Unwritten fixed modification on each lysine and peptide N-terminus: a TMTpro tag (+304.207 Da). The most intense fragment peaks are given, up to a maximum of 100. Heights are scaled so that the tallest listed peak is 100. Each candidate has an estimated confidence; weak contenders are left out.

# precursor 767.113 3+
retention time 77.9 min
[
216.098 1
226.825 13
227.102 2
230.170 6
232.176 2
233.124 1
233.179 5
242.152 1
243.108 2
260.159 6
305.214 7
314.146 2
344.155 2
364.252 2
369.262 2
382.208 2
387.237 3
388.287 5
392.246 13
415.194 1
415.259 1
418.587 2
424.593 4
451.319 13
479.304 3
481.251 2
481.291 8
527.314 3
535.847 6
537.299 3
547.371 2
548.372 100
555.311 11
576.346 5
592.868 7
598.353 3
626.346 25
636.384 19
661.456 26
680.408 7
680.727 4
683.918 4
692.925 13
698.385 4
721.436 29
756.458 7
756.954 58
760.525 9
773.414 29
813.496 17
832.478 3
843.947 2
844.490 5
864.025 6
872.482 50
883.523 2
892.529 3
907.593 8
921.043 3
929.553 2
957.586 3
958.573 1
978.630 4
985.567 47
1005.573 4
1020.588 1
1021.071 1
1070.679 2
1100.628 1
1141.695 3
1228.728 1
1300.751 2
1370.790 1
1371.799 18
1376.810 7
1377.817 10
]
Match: KGYINSLGALTGGQALQ (prob. 99%)
Mods: only the fixed ones
Molecular formula: C90[13C]14H173N23[15N]4O30
Explained intensity: 28%
Bond coverage: 13 of 16
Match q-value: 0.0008
Precursor neutral mass: 2298.317 Da
Fragment matches:
y2 +LQ 260.159
b1^2 +K 369.262
b3^2 +GY 479.304
b4 +I 1070.679
b4^2 535.847
b5^2 +N 592.868
b6^2 +S 636.384
b7^2 +L 692.925
b8^2 +G 721.436
b9^2 +A 756.954
b10^2 +L 813.496
b11^2 +T 864.025
b12^2 +G 892.529
b13^2 +G 921.043
b15^2 +QA 1020.588
y2-H2O 242.152
b7-H2O^2 683.918
b12-H2O^2 883.523
internal-TGG 216.098
internal-GGQ 243.108
internal-GGQA 314.146
internal-TGGQ 344.155
cleaved tag 305.214

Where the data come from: Proteolytic enzyme: trypsin. Which instrument? Orbitrap Fusion Lumos.